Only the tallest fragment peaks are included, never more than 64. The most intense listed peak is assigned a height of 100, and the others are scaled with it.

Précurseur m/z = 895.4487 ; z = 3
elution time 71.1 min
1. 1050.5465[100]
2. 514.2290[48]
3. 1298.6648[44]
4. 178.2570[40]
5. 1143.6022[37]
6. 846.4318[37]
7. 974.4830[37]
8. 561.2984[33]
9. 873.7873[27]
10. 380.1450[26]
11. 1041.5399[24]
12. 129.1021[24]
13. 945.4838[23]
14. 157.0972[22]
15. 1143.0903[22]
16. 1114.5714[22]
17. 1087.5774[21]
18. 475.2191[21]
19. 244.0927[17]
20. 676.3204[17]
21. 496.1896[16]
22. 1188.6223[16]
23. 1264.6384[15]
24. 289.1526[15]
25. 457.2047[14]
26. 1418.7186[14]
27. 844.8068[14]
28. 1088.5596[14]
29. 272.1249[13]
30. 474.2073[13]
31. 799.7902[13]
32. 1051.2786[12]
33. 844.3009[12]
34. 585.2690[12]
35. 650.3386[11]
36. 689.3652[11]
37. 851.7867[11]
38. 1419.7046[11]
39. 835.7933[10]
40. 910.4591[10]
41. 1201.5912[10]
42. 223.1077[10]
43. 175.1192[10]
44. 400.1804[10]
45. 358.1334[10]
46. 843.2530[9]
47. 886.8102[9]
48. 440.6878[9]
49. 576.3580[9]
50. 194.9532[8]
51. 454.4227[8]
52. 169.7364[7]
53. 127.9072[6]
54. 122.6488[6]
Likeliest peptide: (+43.01)-LDQGGAPLAGTNKETTIQGLDGLSER
Probability: 90%
Next best: none close
Mods: carbamylation on the N-terminus | Calculated mass: 2683.3413 Da | Intensity explained: 55% | Cleavages seen: 15 of 25 | Observed mass: 2683.324 Da
Explained peaks: 129.1021 [a(1)]; 157.0972 [b(1)]; 175.1192 [y(1)]; 244.0927 [internal DQ]; 272.1249 [b(2)]; 358.1334 [internal DQGG]; 400.1804 [b(3)]; 457.2047 [b(4)]; 514.2290 [b(5)]; 561.2984 [y(5)]; 585.2690 [b(6)]; 676.3204 [y(6)]; 846.4318 [y(8)]; 945.4838 [y(18)++]; 974.4830 [y(9)]; 1041.5399 [y(20)-H2O++]; 1050.5465 [y(20)++]; 1087.5774 [y(10)]; 1114.5714 [y(22)++]; 1143.0903 [y(23)++]; 1188.6223 [y(11)]; 1264.6384 [y(25)++]; 1418.7186 [y(13)]

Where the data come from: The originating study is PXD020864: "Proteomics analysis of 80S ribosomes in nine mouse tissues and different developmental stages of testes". The sample material stems from Mus musculus. Recorded for this sample: material: liver; time: adult; extract: 80S ribosome (monosome) proteins. The sample was digested using trypsin. Spectra were recorded on Orbitrap Fusion Lumos using HCD fragmentation.